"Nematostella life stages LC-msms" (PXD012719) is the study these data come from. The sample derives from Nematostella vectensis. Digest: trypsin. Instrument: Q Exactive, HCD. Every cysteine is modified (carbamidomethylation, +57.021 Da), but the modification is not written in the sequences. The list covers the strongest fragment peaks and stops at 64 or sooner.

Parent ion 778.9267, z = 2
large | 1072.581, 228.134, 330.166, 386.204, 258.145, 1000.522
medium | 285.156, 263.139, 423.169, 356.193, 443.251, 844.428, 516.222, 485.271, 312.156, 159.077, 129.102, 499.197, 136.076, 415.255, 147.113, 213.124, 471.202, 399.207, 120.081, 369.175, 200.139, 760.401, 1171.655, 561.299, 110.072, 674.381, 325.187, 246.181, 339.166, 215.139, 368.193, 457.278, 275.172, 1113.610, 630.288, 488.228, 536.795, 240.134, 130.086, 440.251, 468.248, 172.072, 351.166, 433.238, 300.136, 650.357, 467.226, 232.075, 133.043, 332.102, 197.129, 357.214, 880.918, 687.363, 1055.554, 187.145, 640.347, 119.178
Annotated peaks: y10+ = 1072.58; b4+ = 386.20; b3+ = 258.15; b5+ = 485.27; b2+ = 159.08; y1-H2O+ = 129.10; y1+ = 147.11; internal VPMA = 399.21; b4-NH3+ = 369.18; y11+ = 1171.66; y5+ = 561.30; y6+ = 674.38; internal QVP = 325.19; b4-H2O+ = 368.19; a5+ = 457.28; y10++ = 536.80; b3-H2O+ = 240.13; y1-NH3+ = 130.09; b5-NH3+ = 468.25; y4+ = 433.24; internal PMA = 300.14; y12++ = 650.36; y10-NH3+ = 1055.55; internal PMAVIQ = 640.35
Best hit: SAVQVPMAVIQTANK - secure, 99%
Calculated mass: 1555.8392 Da
Explained intensity: 41%
Backbone bonds with an ion: 8 of 14
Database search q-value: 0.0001
Species: Nematostella vectensis